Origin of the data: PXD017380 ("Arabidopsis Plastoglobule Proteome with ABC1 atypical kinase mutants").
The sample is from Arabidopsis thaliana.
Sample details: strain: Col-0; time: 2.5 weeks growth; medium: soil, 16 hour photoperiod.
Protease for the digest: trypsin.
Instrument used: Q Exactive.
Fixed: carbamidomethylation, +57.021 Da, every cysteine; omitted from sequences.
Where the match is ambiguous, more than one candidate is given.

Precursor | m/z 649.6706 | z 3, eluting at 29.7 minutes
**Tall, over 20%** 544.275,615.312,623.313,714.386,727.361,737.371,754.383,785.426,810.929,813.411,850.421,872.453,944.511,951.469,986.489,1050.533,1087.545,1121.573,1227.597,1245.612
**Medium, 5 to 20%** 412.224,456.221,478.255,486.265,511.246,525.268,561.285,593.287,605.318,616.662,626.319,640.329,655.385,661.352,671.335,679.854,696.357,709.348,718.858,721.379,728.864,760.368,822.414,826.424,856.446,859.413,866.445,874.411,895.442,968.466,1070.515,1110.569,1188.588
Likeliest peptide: TPQLADTVAVTEKDTETK
Est. probability: 99%
Calculated monoisotopic mass: 1945.9844 Da | Mass error: +2.8 ppm | Explained intensity: 34% | Backbone bonds with an ion: 12 of 17 | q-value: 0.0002 | Precursor neutral mass: 1945.990 Da
Identified fragments: {"951.469": "y8", "1121.573": "y10", "754.383": "y14(2+)", "1050.533": "y9", "850.421": "y7", "810.929": "y15(2+)", "727.361": "b7", "721.379": "y6", "718.858": "y13(2+)", "525.268": "internal PQLAD", "826.424": "b8", "626.319": "b6", "866.445": "y16-17(2+)", "593.287": "y5", "709.348": "b7-18", "561.285": "y10(2+)", "661.352": "y12(2+)", "478.255": "y4"}